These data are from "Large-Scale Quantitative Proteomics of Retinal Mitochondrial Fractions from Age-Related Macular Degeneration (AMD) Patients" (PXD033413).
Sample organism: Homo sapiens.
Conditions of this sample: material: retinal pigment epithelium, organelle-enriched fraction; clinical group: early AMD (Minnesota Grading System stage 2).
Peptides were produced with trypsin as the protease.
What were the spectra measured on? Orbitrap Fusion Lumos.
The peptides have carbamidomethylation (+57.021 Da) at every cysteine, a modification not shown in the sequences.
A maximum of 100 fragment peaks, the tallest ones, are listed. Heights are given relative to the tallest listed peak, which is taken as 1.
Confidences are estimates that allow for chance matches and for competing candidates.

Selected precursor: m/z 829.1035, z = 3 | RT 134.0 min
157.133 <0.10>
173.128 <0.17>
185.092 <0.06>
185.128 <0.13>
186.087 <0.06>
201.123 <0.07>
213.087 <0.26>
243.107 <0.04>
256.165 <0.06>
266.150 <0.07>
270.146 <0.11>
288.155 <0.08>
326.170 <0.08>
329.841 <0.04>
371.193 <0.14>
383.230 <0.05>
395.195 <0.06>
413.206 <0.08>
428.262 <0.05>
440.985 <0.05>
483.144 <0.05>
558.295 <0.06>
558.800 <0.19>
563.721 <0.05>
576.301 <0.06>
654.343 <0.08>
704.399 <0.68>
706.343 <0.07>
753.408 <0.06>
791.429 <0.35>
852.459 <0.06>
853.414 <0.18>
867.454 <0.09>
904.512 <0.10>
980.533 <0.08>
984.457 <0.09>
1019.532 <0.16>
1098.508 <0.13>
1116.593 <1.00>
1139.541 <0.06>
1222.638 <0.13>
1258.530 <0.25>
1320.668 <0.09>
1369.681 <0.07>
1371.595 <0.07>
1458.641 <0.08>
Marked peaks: {"y6": 704.40, "y7": 791.43, "y8": 904.51, "y9": 1019.53, "y10": 1116.59, "y10²⁺": 558.80, "y12": 1320.67, "b2": 185.13, "b3": 256.17, "b4": 371.19, "b7": 654.34, "b8": 753.41, "b9": 867.45, "b10": 980.53, "b13": 1222.64, "a2": 157.13, "int PS": 185.09, "int GQ": 186.09, "int DP": 213.09, "int GQG": 243.11, "int PDI": 326.17, "int PSVV": 383.23}
Candidate peptides:
1. LAADPSVVNLGQGFPDISPPTYVK (prob. 0.99)
Mods: none
Elemental formula: C114H177N27O35
Error: -0.6 ppm
Backbone bonds with an ion: 14 of 23
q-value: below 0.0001
Protein match: Kynurenine--oxoglutarate transaminase 3 (KYAT3, Q6YP21)
Another precursor seems to contribute: SLSLCNMFLDEMAK (2+), giving b2 201.12, b3 288.16, y6 706.34, y7 853.41, y8 984.46, y10 1258.53, y12 1458.64